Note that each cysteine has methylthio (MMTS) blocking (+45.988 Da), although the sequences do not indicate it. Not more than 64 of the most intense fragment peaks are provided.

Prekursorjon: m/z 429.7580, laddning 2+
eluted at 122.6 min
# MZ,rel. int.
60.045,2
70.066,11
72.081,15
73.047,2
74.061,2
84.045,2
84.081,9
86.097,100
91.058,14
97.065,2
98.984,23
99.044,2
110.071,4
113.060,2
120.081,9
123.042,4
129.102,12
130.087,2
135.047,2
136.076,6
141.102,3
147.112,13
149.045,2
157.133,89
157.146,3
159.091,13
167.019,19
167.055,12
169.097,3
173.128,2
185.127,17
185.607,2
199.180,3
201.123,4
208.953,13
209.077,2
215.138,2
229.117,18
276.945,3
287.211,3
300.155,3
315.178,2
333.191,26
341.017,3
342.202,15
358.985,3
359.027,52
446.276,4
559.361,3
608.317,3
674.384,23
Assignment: AIDLLWK
Probability: 0.98
PTMs: none
Chemical formula: C42H67N9O10
Precursor mass error: +0.4 ppm
Bonds covered: 5 of 6
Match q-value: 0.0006
Protein: Pre-mRNA-splicing ATP-dependent RNA helicase PRP28 (PRP28, P23394)
Protein's organism: Saccharomyces cerevisiae
Measured neutral mass: 857.501 Da
Residues the ladder does not order: A1-I2
Fragment annotation:
84.081 immonium K-NH3
86.097 immonium L/I
129.102 y1-H2O+
130.087 y1-NH3+
147.112 y1+
157.133 a2+
159.091 immonium W
185.127 b2+
201.123 ID-CO internal
229.117 ID internal
300.155 b3+
333.191 y2+
342.202 IDL internal
446.276 y3+
559.361 y4+
674.384 y5+

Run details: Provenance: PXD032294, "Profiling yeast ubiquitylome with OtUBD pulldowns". Sampled organism(s): Saccharomyces cerevisiae. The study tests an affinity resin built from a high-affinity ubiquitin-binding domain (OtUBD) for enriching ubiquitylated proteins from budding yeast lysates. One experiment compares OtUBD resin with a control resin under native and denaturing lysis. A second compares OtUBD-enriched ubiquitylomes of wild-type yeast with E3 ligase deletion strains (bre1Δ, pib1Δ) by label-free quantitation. Sample conditions: material: whole cell lysate, affinity pulldown eluate; medium: YPD; time: mid-exponential phase. The peptides come from proteins digested with trypsin. Instrument of acquisition: Q Exactive.